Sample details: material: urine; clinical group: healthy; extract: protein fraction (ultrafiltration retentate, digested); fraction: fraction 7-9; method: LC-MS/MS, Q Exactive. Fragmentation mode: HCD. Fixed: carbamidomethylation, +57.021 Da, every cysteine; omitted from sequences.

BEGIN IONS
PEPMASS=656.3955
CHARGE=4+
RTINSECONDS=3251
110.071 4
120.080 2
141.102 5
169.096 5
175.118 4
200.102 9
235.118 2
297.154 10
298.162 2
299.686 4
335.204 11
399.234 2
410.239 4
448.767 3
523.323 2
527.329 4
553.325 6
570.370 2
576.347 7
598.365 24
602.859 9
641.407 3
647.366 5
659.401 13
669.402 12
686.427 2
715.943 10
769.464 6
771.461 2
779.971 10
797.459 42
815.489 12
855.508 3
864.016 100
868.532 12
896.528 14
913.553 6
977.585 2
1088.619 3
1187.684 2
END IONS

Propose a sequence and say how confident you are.
RLTVGAAQVPAQLLVGALRVLAYSR
Est. probability: 99%

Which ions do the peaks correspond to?
mz,ion
175.12,y1
977.59,y8
553.33,y10 2+
602.86,y11 2+
659.40,y12 2+
715.94,y13 2+
779.97,y14 2+
815.49,y15 2+
864.02,y16 2+
576.35,y16 3+
913.55,y17 2+
527.33,b5
598.37,b6
299.69,b6 2+
669.40,b7
335.20,b7 2+
797.46,b8
399.23,b8 2+
896.53,b9
448.77,b9 2+
1088.62,y10-NH3
1187.68,y11-NH3
771.46,y14-NH3 2+
855.51,y16-NH3 2+
570.37,a6
641.41,a7
769.46,a8
868.53,a9
141.10,int PA-CO
169.10,int PA
200.10,int AQ
297.15,int PAQ
410.24,int PAQL
523.32,int PAQLL